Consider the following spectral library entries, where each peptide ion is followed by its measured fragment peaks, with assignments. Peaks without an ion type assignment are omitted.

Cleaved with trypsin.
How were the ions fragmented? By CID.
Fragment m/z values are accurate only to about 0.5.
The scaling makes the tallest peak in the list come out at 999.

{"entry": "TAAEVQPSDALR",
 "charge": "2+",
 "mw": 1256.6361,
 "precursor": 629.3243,
 "peaks": [[1085.6, 43, "y10"], [1083.5, 14, "b11"], [1015.6, 14, "y9+i"], [1014.5, 64, "y9"], [886.5, 38, "y8+i"], [885.5, 195, "y8"], [787.4, 102, "y7+i"], [786.4, 486, "y7"], [770.4, 14, "y7-17+i"], [769.4, 66, "y7-17"], [768.5, 27, "y7-18"], [659.4, 124, "y6+i"], [658.4, 999, "y6"], [473.4, 23, "b5+i"], [472.3, 140, "b5"], [454.3, 99, "b5-18"], [444.3, 36, "a5"], [443.4, 25, "y8(2+)"], [373.3, 84, "b4"], [359.2, 26, "y3"], [355.3, 53, "b4-18"], [341.3, 37, "y3-18"], [244.2, 22, "b3"]]}
Confidence: secure, 99%

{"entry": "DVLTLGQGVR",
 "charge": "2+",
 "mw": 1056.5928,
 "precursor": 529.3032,
 "peaks": [[884.5, 33, "b9+i"], [883.5, 202, "b9"], [865.5, 65, "b9-18"], [844.5, 84, "y8+i"], [843.5, 462, "y8"], [825.6, 92, "y8-18"], [784.4, 78, "b8"], [731.4, 129, "y7+i"], [730.5, 960, "y7"], [727.4, 144, "b7"], [709.4, 57, "b7-18"], [630.4, 102, "y6+i"], [629.4, 999, "y6"], [612.4, 34, "y6-17"], [599.5, 115, "b6"], [542.3, 112, "b5"], [516.3, 114, "y5"], [442.3, 63, "y4-17"], [441.3, 52, "y4-18"], [401.3, 51, "a4"], [331.3, 255, "y3"], [328.2, 243, "b3"], [314.3, 111, "y3-17"], [310.3, 60, "b3-18"], [274.2, 70, "y2"], [215.1, 463, "b2"], [197.1, 54, "b2-18"], [187.1, 314, "a2"], [175.1, 135, "y1"]]}
Confidence: secure, 99%

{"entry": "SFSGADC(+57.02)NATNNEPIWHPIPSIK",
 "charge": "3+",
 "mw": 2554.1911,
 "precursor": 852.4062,
 "peaks": [[1368.8, 26, "b13"], [1188.8, 80, "y10+i"], [1187.8, 130, "y10"], [1161.3, 809, "y21(2+)"], [1117.9, 503, "y20(2+)"], [1089.2, 165, "y19(2+)"], [1053.8, 603, "y18(2+)"], [996.3, 386, "y17(2+)"], [978.7, 39, "y8+i"], [977.6, 71, "y8"], [916.3, 229, "y16(2+)"], [910.4, 37, "b9"], [859.1, 104, "y15(2+)"], [774.7, 999, "y21(3+)"], [773.2, 265, "y13(2+)"], [768.6, 161, "y21-18(3+)"], [716.3, 85, "y12(2+)"], [655.6, 59, "y6+i"], [654.4, 226, "y6"], [594.6, 330, "y10(2+)"], [565.4, 35, "b6"], [557.4, 34, "y5"], [444.4, 129, "y4"]]}
Confidence: secure, 99%

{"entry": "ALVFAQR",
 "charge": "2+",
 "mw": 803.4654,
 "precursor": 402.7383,
 "peaks": [[631.4, 14, "b6+i"], [630.4, 41, "b6"], [621.4, 117, "y5+i"], [620.4, 924, "y5"], [522.4, 75, "y4+i"], [521.3, 999, "y4"], [502.3, 40, "b5"], [431.4, 48, "b4"], [310.8, 309, "y5(2+)"], [256.2, 106, "a3"], [185.1, 350, "b2"], [175.1, 40, "y1"], [157.2, 216, "a2 or y1-18"]]}
Confidence: probable, 95%